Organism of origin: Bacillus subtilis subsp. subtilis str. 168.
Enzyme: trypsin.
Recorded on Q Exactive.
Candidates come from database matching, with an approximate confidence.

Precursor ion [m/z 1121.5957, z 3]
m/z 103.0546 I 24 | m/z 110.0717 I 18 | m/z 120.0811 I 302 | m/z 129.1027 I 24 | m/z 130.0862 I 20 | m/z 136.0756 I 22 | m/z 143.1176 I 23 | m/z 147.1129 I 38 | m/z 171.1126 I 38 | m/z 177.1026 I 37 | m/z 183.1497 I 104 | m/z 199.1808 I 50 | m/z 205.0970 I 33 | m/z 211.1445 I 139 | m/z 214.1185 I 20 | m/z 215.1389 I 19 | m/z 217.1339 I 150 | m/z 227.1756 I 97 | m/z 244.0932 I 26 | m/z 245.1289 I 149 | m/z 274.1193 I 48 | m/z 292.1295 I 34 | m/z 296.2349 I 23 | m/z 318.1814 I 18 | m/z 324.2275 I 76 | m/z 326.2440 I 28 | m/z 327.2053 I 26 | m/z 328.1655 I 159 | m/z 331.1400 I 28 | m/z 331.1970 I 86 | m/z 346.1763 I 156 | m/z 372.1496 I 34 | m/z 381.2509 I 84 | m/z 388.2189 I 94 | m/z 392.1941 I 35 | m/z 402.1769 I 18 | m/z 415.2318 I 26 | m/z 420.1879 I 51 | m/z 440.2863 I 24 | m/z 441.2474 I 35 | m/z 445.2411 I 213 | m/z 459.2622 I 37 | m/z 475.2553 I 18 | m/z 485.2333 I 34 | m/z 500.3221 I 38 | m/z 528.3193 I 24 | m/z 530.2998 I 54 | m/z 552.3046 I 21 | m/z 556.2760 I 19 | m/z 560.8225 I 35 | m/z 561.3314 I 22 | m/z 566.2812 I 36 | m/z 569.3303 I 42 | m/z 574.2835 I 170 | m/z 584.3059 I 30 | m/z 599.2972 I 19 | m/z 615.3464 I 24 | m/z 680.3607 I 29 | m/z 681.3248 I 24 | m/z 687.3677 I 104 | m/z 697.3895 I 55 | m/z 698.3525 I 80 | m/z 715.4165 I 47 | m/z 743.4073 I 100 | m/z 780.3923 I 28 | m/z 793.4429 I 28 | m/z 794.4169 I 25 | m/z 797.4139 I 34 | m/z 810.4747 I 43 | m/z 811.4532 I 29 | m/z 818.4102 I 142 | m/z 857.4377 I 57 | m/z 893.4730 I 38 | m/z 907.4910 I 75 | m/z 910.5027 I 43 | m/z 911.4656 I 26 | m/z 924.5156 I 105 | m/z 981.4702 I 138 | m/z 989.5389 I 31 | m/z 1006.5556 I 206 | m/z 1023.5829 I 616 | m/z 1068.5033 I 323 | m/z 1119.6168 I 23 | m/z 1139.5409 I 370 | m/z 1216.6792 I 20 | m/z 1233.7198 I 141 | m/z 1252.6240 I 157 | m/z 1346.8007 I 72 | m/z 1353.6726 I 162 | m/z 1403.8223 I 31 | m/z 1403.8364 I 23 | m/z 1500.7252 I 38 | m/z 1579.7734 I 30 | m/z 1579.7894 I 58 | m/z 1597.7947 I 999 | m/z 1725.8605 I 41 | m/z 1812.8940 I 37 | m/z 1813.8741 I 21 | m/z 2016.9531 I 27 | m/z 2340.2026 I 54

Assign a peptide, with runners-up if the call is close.
LLVNEQLNVPLIGFSGAPFTLASYMIEGGPSK
Posterior probability: 99%

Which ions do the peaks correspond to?
147.1129 y1, 331.1970 y3, 388.2189 y4, 445.2411 y5, 574.2835 y6, 687.3677 y7, 818.4102 y8, 981.4702 y9, 1068.5033 y10, 1139.5409 y11, 1252.6240 y12, 1353.6726 y13, 1597.7947 y15, 1725.8605 y17, 1812.8940 y18, 2340.2026 y23, 227.1756 b2, 326.2440 b3, 440.2863 b4, 569.3303 b5, 697.3895 b6, 810.4747 b7, 924.5156 b8, 1023.5829 b9, 1233.7198 b11, 1346.8007 b12, 1403.8223 b13, 129.1027 y1-H2O, 130.0862 y1-NH3, 214.1185 y5-H2O 2+, 556.2760 y6-H2O, 1579.7894 y15-H2O, 552.3046 b5-NH3, 680.3607 b6-NH3, 793.4429 b7-NH3, 907.4910 b8-NH3, 1006.5556 b9-NH3, 199.1808 a2, 143.1176 IG-CO internal, 171.1126 IG internal, 177.1026 GF-CO internal, 183.1497 PL-CO internal, 205.0970 GF internal, 211.1445 PL internal, 215.1389 TL internal, 217.1339 PF-CO internal, 244.0932 NE internal, 245.1289 PF internal, 274.1193 GFS-H2O internal, 292.1295 GFS internal, 318.1814 IGF internal, 324.2275 PLI internal, 327.2053 LVN internal, 328.1655 PFT-H2O internal, 346.1763 PFT internal, 372.1496 NEQ internal, 381.2509 PLIG internal, 459.2622 PFTL internal, 485.2333 NEQL internal, 528.3193 PLIGF internal, 530.2998 PFTLA internal, 615.3464 PLIGFS internal, 120.0811 imm. F, 136.0756 imm. Y

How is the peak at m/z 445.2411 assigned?
Peak at m/z 445.2411, assigned y5: the last 5 residues (GGPSK), charge 1+.

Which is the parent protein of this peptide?
Uroporphyrinogen decarboxylase (hemE, P32395), residues 131 to 162.

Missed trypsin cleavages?
None were missed.

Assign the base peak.
m/z 1597.7947 = y15; the last 15 residues (PFTLASYMIEGGPSK), charge 1+.